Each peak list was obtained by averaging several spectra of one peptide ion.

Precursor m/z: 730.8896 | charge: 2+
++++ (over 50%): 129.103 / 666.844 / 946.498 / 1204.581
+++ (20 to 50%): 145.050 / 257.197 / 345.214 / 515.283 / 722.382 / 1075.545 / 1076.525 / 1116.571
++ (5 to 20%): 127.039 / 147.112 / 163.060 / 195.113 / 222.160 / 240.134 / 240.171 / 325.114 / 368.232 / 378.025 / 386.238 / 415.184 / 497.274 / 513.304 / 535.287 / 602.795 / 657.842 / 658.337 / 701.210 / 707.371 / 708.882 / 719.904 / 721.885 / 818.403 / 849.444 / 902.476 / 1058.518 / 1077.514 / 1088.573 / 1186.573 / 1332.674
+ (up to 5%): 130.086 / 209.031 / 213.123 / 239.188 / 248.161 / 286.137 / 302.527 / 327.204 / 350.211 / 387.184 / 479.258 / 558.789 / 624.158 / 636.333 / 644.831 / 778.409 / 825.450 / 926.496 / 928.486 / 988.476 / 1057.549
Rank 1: KKEEPAAATPAPTK with a sodium ion in place of a proton (+21.982 Da) (unlocalised), probability 0.99
Ion assignments: 946.50 (y10), 1204.58 (y12), 666.84 (y13²⁺), 1075.55 (y11), 515.28 (b4), 722.38 (prec-NH3²⁺), 257.20 (b2), 1332.67 (y13), 721.89 (prec-H2O²⁺), 368.23 (b3-H2O), 1186.57 (y12-H2O), 497.27 (b4-H2O), 602.80 (y12²⁺), 386.24 (b3), 535.29 (y5), 657.84 (y13-H2O²⁺), 240.13 (int. PAA), 240.17 (b2-NH3), 849.44 (y9), 707.37 (y7), 1058.52 (y11-NH3), 926.50 (b9), 636.33 (y6), 825.45 (b8), 928.49 (y10-H2O), 778.41 (y8), 239.19 (b2-H2O), 387.18 (int. KEE)

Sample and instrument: The sample material stems from Escherichia coli. Fragmentation by HCD.